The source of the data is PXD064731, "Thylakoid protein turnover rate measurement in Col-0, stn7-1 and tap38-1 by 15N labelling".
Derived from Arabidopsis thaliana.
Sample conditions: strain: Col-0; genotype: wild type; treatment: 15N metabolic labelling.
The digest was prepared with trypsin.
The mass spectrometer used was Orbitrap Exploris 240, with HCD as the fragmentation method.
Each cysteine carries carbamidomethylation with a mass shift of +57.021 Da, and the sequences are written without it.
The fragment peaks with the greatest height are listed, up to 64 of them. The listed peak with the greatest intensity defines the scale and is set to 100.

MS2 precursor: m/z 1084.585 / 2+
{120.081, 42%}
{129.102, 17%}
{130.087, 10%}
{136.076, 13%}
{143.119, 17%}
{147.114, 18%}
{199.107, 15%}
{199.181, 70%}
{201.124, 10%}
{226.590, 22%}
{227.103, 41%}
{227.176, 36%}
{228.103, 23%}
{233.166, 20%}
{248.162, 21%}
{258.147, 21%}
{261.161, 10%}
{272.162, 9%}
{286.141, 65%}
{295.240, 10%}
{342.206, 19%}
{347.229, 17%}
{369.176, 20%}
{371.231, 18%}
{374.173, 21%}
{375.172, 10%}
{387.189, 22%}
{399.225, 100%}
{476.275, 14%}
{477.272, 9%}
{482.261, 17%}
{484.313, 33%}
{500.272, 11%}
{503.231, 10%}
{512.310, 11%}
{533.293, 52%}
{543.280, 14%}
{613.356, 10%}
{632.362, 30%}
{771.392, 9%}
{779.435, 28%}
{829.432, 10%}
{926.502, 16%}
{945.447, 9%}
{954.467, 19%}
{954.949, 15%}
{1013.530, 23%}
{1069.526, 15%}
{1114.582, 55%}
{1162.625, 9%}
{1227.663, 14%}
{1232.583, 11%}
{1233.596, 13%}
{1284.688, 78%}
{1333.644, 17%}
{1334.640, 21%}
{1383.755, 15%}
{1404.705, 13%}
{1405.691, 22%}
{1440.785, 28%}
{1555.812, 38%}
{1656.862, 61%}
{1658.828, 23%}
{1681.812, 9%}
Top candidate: IIDGITN(+0.98)GVGITSFFVGEVTK
Conf.: 0.99
Modified residues: deamidation on N7
Formula: C99H158N22O32
Calculated mass: 2167.1413 Da
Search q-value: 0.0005
Species: Arabidopsis thaliana
Measured neutral mass: 2167.155 Da
Fragment matches:
147.114  y1
248.162  y2
347.229  y3
476.275  y4
533.293  y5
632.362  y6
779.435  y7
926.502  y8
1013.530  y9
1114.582  y10
1227.663  y11
1284.688  y12
1383.755  y13
1440.785  y14
1555.812  y15
1656.862  y16
227.176  b2
342.206  b3
399.225  b4
512.310  b5
613.356  b6
129.102  y1-H2O
130.087  y1-NH3
199.181  a2
371.231  a4
484.313  a5
201.124  int(VT)
272.162  int(GIT)
286.141  int(IDG)
387.189  int(DGIT)
120.081  imm. F